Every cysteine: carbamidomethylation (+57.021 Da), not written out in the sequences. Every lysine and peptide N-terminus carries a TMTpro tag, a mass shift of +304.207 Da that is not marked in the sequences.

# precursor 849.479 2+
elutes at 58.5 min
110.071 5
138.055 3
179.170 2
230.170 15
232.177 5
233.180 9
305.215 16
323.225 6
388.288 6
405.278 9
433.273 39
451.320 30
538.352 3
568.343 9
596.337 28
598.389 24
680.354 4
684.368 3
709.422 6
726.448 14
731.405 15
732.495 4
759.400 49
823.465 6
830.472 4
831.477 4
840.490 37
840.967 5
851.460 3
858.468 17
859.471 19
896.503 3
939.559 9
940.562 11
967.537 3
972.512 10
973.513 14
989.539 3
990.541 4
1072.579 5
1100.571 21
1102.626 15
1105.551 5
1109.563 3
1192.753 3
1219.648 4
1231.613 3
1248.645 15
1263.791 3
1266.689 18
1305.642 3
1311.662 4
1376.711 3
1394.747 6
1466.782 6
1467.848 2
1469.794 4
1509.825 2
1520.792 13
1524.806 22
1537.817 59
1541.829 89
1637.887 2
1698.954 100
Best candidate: QYYVNQFK - very high
Modified residues: only the fixed ones
Calculated mass: 1696.9434 Da
Bonds covered: 7 of 7
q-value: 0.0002
Neutral mass: 1696.943 Da
Identified fragments:
mz,ion
451.320,y1 +K
598.389,y2 +F
726.448,y3 +Q
840.490,y4 +N
939.559,y5 +V
1102.626,y6 +Y
433.273,b1 +Q
596.337,b2 +Y
759.400,b3 +Y
858.468,b4 +V
972.512,b5 +N
1100.571,b6 +Q
709.422,y3-NH3
823.465,y4-NH3
405.278,a1
568.343,a2
731.405,a3
830.472,a4
1072.579,a6
840.967,precursor-NH3^2
305.215,intact tag
831.477,a4 iso1
859.471,b4 iso1
940.562,y5 iso1

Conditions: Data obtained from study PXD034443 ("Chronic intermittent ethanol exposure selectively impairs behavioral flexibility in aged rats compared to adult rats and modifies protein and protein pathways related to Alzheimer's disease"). Derived from Rattus norvegicus. Sample conditions: material: hippocampus; time: aged (70 weeks old at start); tmt mix: ethanol gavage and water gavage rats; fraction: 12. Digest: trypsin. Spectra were acquired on Q Exactive HF.